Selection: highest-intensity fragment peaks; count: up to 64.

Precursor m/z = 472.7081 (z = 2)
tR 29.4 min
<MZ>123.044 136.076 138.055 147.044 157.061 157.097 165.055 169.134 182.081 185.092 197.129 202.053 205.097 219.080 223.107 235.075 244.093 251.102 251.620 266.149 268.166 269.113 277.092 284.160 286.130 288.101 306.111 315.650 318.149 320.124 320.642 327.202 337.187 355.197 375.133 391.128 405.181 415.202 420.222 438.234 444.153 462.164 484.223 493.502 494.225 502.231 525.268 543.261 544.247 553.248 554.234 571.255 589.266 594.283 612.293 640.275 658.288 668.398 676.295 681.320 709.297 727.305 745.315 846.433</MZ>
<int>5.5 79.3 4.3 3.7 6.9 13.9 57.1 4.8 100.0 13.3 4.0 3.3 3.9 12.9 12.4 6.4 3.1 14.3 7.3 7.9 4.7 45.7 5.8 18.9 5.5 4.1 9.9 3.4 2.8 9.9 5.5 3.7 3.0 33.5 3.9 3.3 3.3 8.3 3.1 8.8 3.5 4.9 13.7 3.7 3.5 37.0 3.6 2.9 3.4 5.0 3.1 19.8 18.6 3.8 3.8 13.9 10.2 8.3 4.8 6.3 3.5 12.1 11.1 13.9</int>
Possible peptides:
- SPVAM(ox)SSSY, 98%
Molecular formula: C39H61N9O16S
Error: +6.3 ppm
Share of listed intensity explained: 68%
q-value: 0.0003
Protein match: Ubiquitin-associated protein 2 (UBAP2, Q5T6F2)
Observed mass: 943.402 Da
Order taken from the database: S1-P2
Fragment matches: 136.076 immonium Y, 157.097 a2, 169.134 int(PV-CO), 182.081 y1, 185.092 b2, 197.129 int(PV), 219.080 int(AM(ox)), 235.075 int(M(ox)S), 251.102 y2-H2O, 266.149 b3-H2O, 268.166 int(PVA), 269.113 y2, 284.160 b3, 288.101 int(AM(ox)S-H2O), 306.111 int(AM(ox)S), 318.149 int(VAM(ox)), 327.202 a4, 337.187 b4-H2O, 355.197 b4, 405.181 int(VAM(ox)S), 415.202 int(PVAM(ox)), 438.234 b5-CH4SO, 484.223 b5-H2O, 502.231 b5, 525.268 b6-CH4SO, 571.255 b6-H2O, 589.266 b6, 658.288 b7-H2O, 676.295 b7, 745.315 b8-H2O

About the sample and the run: Species: Homo sapiens. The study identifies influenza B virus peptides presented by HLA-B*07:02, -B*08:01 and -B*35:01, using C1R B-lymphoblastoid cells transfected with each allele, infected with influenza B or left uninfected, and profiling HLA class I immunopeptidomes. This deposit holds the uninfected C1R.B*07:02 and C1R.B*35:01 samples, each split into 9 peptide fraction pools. Sample details: strain: C1R.B*35:01; material: B-lymphoblastoid cells; genotype: transfected with HLA-B*35:01; treatment: uninfected; extract: HLA class I peptides immunopurified with W6/32 antibody; fraction: pool 1. No enzymatic digestion preceded the measurement of these peptides. What were the spectra measured on? Q Exactive.